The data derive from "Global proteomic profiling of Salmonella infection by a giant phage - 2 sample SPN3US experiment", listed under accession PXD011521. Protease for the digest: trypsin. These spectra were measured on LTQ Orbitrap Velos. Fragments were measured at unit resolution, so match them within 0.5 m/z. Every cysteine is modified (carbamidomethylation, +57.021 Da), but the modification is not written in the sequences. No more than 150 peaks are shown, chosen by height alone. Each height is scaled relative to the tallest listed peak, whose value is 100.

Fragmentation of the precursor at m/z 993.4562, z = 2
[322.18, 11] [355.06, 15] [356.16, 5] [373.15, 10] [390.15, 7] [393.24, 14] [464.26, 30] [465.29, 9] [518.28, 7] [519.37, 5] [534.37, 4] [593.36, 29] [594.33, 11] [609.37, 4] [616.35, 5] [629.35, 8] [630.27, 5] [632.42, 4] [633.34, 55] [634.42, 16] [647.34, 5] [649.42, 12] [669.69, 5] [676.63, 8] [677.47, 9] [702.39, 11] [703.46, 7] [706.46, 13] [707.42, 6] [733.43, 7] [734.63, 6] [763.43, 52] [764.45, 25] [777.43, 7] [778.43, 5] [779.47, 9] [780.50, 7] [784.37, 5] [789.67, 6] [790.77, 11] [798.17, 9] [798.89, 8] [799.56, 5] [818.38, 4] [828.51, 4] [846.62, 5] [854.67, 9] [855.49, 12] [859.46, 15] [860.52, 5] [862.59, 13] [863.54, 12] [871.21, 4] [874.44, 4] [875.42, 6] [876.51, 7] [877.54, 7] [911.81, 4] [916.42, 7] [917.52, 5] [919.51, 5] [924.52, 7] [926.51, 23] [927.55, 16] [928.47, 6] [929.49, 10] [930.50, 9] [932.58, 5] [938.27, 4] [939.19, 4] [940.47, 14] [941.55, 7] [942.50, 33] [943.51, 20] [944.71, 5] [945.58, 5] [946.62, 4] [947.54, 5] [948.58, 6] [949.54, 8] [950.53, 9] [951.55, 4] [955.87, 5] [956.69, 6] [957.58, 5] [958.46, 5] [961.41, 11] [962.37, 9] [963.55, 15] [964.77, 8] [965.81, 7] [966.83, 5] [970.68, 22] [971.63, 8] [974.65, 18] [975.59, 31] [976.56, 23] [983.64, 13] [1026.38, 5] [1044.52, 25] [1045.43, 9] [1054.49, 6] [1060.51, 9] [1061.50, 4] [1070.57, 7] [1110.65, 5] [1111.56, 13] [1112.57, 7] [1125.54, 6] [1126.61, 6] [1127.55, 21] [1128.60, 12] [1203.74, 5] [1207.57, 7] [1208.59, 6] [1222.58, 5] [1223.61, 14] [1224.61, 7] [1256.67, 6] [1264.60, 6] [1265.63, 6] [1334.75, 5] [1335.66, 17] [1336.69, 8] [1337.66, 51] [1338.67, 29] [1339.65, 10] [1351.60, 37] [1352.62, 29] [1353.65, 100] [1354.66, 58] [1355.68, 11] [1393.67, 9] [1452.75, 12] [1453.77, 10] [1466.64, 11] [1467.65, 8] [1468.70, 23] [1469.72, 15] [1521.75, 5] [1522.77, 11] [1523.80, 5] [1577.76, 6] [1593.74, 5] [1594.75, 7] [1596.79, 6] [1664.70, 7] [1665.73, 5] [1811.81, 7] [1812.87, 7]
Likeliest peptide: no confident match